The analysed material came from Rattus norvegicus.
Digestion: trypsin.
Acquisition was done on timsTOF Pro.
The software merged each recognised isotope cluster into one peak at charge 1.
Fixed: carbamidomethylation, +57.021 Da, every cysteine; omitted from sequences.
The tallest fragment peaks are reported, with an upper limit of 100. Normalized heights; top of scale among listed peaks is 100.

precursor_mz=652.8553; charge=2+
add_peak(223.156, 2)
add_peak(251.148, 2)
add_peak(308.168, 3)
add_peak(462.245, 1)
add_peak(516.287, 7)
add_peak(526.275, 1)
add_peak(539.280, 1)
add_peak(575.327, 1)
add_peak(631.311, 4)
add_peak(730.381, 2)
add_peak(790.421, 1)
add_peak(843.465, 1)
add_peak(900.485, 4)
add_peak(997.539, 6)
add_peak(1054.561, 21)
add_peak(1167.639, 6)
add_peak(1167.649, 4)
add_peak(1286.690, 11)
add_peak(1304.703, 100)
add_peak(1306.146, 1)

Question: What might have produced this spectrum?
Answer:
1. HLGPGLVDAAQAR 0.99

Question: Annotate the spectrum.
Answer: 223.156 = a2 | 251.148 = b2 | 308.168 = b3 | 462.245 = b5 | 516.287 = y5 | 575.327 = b6 | 631.311 = y6 | 730.381 = y7 | 843.465 = y8 | 900.485 = y9 | 997.539 = y10 | 1054.561 = y11 | 1167.649 = y12 | 1304.703 = precursor

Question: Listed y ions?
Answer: y5, y6, y7, y8, y9, y10, y11 and y12.

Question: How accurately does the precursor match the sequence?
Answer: The deviation from the calculated m/z of 652.8571 is -2.8 ppm.